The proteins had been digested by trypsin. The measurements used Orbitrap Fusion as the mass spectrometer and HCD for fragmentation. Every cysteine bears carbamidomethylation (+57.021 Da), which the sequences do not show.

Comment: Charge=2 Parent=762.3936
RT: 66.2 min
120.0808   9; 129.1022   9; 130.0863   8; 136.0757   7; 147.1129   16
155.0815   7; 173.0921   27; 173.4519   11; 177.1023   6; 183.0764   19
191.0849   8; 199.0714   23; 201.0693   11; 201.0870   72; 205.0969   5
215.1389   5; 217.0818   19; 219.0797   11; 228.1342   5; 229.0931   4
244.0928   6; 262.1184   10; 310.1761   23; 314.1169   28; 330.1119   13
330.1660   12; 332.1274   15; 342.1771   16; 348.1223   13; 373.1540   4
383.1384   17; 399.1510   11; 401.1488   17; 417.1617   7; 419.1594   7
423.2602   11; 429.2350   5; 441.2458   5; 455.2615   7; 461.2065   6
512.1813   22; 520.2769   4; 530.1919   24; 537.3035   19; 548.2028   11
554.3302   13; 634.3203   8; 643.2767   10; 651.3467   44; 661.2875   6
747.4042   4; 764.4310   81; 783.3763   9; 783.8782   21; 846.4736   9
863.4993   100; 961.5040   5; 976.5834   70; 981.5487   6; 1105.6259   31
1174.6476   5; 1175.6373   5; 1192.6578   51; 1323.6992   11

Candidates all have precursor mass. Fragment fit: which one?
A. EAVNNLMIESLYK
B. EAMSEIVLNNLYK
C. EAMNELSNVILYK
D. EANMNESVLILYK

B
Match counts for b and y ions: 5 for A, 16 for B, 7 for C and 5 for D.

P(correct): 0.99
Explained peaks:
y1-H2O: 129.1022
y1-NH3: 130.0863
imm Y: 136.0757
y1: 147.1129
a2: 173.0921
b2-H2O: 183.0764
int MS-CO: 191.0849
int SE-H2O: 199.0714
int MS-H2O: 201.0693
b2: 201.0870
int SE: 217.0818
int MS: 219.0797
int LN: 228.1342
int NN: 229.0931
y2: 310.1761
b3-H2O: 314.1169
int MSE-H2O: 330.1119
int SEI: 330.1660
b3: 332.1274
int LNN: 342.1771
int MSE: 348.1223
b4-H2O: 401.1488
b4: 419.1594
y3: 423.2602
int SEIV: 429.2350
int VLNN: 441.2458
int LNNL: 455.2615
int MSEI: 461.2065
y4-NH3: 520.2769
b5-H2O: 530.1919
y4: 537.3035
b5: 548.2028
y5-NH3: 634.3203
b6-H2O: 643.2767
y5: 651.3467
b6: 661.2875
y6-NH3: 747.4042
y6: 764.4310
y7-NH3: 846.4736
y7: 863.4993
y8: 976.5834
y9: 1105.6259
y10-H2O: 1174.6476
y10-NH3: 1175.6373
y10: 1192.6578
y11: 1323.6992